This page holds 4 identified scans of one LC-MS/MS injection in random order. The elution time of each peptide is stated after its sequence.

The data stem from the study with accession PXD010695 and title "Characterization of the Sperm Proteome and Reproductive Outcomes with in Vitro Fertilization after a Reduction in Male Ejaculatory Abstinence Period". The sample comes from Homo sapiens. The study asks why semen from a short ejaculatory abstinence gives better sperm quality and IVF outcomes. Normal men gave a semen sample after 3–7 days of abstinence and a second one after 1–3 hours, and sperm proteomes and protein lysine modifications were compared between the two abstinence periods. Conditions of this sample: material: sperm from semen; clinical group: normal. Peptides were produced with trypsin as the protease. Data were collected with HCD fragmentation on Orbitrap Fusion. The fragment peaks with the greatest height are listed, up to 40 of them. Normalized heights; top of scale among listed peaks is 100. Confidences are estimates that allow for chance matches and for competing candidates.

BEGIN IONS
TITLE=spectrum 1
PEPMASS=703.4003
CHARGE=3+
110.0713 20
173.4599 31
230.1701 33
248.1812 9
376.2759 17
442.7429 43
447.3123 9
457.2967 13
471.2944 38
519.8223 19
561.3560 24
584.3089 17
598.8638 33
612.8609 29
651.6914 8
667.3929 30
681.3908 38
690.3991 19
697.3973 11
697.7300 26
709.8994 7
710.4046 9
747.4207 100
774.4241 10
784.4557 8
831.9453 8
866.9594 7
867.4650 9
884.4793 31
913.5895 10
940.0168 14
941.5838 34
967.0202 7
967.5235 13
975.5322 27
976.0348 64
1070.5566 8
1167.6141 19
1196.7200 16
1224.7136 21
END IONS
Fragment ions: y5 = 747.4207, y6^2 = 442.7429, b7^2 = 681.3908, b4^2 = 471.2944, b4 = 941.5838, cleaved tag = 230.1701, y6 = 884.4793, b6^2 = 612.8609, precursor-NH3^3 = 697.7300, y3 = 561.3560, b6 = 1224.7136, imm H = 110.0713, b5^2 = 519.8223, y4 = 690.3991, y8 = 1167.6141, y1 = 376.2759, y8^2 = 584.3089, a6 = 1196.7200, precursor-H2O^3 = 697.3973, a4 = 913.5895, b9^2 = 774.4241, b8^2 M+1 = 710.4046, y2 = 447.3123, b11^2 M+1 = 867.4650, y7 = 1070.5566, b8^2 = 709.8994, b11^2 = 866.9594
Match: (tmt)-PK(tmt)QEPWHGENAK(tmt)
Certainty: 99%
Not ruled out: none
Recorded at 15.2 min

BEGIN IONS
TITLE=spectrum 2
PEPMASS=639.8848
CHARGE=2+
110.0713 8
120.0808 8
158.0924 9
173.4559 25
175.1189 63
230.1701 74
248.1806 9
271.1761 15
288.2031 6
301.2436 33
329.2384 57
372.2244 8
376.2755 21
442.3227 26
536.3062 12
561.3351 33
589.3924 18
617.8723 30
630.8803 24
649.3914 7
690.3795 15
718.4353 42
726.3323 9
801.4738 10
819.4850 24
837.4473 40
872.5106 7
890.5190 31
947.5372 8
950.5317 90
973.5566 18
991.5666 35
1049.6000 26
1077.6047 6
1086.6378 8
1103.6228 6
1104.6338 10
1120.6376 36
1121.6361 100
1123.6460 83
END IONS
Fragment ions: y8 = 950.5317, cleaved tag = 230.1701, y1 = 175.1189, b1 = 329.2384, b4 = 718.4353, y7 = 837.4473, b7 = 991.5666, y5 = 561.3351, a1 = 301.2436, b6 = 890.5190, b2 = 442.3227, precursor-H2O^2 = 630.8803, b5 = 819.4850, b3 = 589.3924, b7-H2O = 973.5566, y2-NH3 = 271.1761, y6 = 690.3795, b5-H2O = 801.4738, y1-NH3 = 158.0924, imm F = 120.0808, b8-H2O = 1086.6378, y3-NH3 = 372.2244, b6-H2O = 872.5106, y2 = 288.2031
Match: (tmt)-VLFETATLR
Certainty: 99%
Not ruled out: none
Recorded at 28.3 min

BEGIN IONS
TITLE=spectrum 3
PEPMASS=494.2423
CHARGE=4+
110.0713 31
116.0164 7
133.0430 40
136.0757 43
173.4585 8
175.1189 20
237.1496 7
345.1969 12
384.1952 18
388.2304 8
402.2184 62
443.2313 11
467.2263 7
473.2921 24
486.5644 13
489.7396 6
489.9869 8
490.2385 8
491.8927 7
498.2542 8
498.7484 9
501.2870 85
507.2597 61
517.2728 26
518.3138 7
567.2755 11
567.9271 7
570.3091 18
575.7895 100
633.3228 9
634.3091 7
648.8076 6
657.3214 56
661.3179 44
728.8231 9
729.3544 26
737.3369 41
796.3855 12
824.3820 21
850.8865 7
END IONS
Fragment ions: y9^2 = 575.7895, b3 = 501.2870, b2 = 402.2184, y8^2 = 507.2597, y10^2 = 657.3214, b4 = 661.3179, imm Y = 136.0757, y11^2 = 737.3369, imm C(cam) = 133.0430, imm H = 110.0713, y6 = 729.3544, y4 = 517.2728, a3 = 473.2921, b5 = 824.3820, y1 = 175.1189, y9^3 = 384.1952, b10^3 = 486.5644, b1 = 345.1969, a5 = 796.3855, y9-NH3^2 = 567.2755, y7^2 = 443.2313, y8-NH3^2 = 498.7484, y11-NH3^2 = 728.8231, a4 = 633.3228, precursor-NH3^4 M+1 = 490.2385, y8-H2O^2 = 498.2542, y3 = 388.2304, precursor-NH3^4 = 489.9869, y11^3 = 491.8927, b12^2 = 850.8865, precursor-H2O^4 = 489.7396, y10-NH3^2 = 648.8076
Match: (tmt)-N(deam)GVC(cam)YHQRPDENVR
Certainty: 99%
Not ruled out: none
Recorded at 11.4 min

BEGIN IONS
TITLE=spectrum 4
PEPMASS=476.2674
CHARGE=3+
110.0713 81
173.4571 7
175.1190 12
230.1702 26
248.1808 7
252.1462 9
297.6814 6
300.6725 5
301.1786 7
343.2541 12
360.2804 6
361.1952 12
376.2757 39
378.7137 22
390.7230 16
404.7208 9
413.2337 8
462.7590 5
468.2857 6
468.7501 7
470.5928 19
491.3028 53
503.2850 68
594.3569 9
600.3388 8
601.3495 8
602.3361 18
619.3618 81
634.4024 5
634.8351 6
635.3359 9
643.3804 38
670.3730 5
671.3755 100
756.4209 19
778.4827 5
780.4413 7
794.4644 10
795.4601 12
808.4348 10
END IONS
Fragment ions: b4 = 671.3755, y3 = 619.3618, imm H = 110.0713, b2 = 503.2850, y2 = 491.3028, y1 = 376.2757, a4 = 643.3804, cleaved tag = 230.1702, y4^2 = 378.7137, precursor-NH3^3 = 470.5928, y4 = 756.4209, y3-NH3 = 602.3361, b1 = 343.2541, b5 = 808.4348, b5^2 = 404.7208, b3 = 600.3388, y3-H2O = 601.3495, a5 = 780.4413, b6^2 = 468.7501, y3-H2O^2 = 301.1786, y6^2 = 462.7590
Match: (tmt)-LC(cam)PAHQDK(tmt)
Certainty: 99%
Not ruled out: none
Recorded at 12.7 min